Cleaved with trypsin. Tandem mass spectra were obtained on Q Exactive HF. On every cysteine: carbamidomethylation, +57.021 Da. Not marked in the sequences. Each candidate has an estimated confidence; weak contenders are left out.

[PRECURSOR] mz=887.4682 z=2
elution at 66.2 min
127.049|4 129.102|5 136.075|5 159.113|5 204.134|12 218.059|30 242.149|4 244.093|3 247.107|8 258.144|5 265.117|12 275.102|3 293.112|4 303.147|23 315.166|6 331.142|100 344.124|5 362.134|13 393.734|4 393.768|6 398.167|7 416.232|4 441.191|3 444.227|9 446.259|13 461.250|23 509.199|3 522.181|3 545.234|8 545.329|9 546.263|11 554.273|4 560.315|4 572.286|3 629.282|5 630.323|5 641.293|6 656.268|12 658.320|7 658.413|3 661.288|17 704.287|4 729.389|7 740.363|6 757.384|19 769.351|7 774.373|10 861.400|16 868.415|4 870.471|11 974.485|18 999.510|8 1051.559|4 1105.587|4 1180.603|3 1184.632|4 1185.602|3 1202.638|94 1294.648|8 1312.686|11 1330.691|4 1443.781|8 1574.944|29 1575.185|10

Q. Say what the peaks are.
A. 204.134 is y2 | 446.259 is y4 | 545.329 is y5 | 658.413 is y6 | 1105.587 is y10 | 1202.638 is y11 | 1330.691 is y12 | 1443.781 is y13 | 218.059 is b2 | 331.142 is b3 | 444.227 is b4 | 572.286 is b5 | 129.102 is y1-H2O | 315.166 is y3-H2O | 1184.632 is y11-H2O | 1185.602 is y11-NH3 | 1312.686 is y12-H2O | 554.273 is b5-H2O | 303.147 is a3 | 416.232 is a4 | 242.149 is internal IQ | 244.093 is internal EN | 398.167 is internal PGEN | 545.234 is internal PGENF | 658.320 is internal PGENFL

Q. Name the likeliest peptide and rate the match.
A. CGIIQPGENFLVIEGK
Certainty: 90%